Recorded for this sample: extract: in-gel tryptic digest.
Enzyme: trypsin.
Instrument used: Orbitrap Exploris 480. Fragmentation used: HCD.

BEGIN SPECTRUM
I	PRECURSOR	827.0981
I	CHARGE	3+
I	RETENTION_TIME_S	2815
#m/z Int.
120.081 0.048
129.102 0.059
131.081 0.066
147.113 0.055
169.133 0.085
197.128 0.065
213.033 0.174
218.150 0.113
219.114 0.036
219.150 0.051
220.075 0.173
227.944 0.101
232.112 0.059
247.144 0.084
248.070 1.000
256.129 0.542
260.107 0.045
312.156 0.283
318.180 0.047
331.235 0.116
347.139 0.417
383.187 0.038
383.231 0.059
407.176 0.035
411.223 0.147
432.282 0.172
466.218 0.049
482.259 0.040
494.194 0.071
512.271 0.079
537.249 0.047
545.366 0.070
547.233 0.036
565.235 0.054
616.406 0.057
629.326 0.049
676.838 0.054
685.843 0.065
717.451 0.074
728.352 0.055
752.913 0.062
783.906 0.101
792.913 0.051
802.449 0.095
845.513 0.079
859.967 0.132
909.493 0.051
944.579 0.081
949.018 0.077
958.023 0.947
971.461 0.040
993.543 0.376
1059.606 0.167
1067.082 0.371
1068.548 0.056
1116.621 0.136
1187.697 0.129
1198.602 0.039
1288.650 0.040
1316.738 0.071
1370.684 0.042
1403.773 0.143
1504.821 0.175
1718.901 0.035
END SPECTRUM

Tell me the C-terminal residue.
Residue: lysine (K).

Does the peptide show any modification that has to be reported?
Yes, the following: carbamidomethylation on C2.

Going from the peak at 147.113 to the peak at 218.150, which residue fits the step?
The gap comes to 71.037. The residue that fits is alanine (A), residue mass 71.037.

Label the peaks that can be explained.
y1 at 147.113, y2 at 218.150, y3 at 331.235, y4 at 432.282, y5 at 545.366, y6 at 616.406, y7 at 717.451, y8 at 845.513, y9 at 944.579, y10 at 1059.606, y11 at 1187.697, y12 at 1316.738, y13 at 1403.773, y14 at 1504.821, y14²⁺ at 752.913, y15²⁺ at 802.449, y16²⁺ at 859.967, y17²⁺ at 909.493, y18²⁺ at 958.023, y19²⁺ at 993.543, y20²⁺ at 1067.082, y21²⁺ at 1116.621, b2 at 248.070, b3 at 347.139, y1-H2O at 129.102, y18-H2O²⁺ at 949.018, b5-H2O at 547.233, a2 at 220.075, PV-CO internal at 169.133, PV internal at 197.128, FA internal at 219.114, VF-CO internal at 219.150, C(cam)V-CO internal at 232.112, VF internal at 247.144, C(cam)V internal at 260.107, PVD internal at 312.156, VFA internal at 318.180, C(cam)VF internal at 407.176, PVDV internal at 411.223, PVDVT internal at 512.271, Imm-F at 120.081

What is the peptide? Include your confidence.
SC(cam)VFAPVDVTSEKDVQTALTLAK
How sure: 99%

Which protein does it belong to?
3-hydroxyacyl-CoA dehydrogenase type-2 (Hsd17b10, G5BAY5, Heterocephalus glaber), residues 57 to 79.

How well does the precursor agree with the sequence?
The error is +2.0 ppm relative to the theoretical m/z of 827.0965.